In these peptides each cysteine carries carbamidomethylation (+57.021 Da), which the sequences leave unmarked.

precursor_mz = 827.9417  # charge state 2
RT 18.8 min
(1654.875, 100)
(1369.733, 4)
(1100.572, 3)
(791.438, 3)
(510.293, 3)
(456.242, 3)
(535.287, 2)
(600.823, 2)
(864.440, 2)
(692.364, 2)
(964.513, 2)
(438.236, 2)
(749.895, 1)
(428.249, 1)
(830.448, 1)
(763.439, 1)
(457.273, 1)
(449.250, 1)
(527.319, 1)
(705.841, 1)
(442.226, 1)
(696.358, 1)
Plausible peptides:
* GVEGLVHVSELSW[Oxidation]VK - 0.70
Neutral mass: 1653.869 Da
Labelled peaks:
1654.875,precursor
1369.733,y12
1100.572,y9
791.438,b8
456.242,b5
535.287,y4
864.440,y7
692.364,b7
438.236,b5-H2O
749.895,y13++
428.249,a5
763.439,a8
696.358,b13-H2O++

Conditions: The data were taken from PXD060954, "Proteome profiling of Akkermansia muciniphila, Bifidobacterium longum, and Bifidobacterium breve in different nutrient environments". Organism(s): Akkermansia muciniphila ATCC BAA-835. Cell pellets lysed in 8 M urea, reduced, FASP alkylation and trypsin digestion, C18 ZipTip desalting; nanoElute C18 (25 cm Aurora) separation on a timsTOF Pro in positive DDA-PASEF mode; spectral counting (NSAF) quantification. Sample details: strain: ATCC BAA-835; treatment: monoculture; medium: BHI base medium; material: cell pellet; time: 24 h. Digestion: trypsin. Analysis was carried out on timsTOF Pro.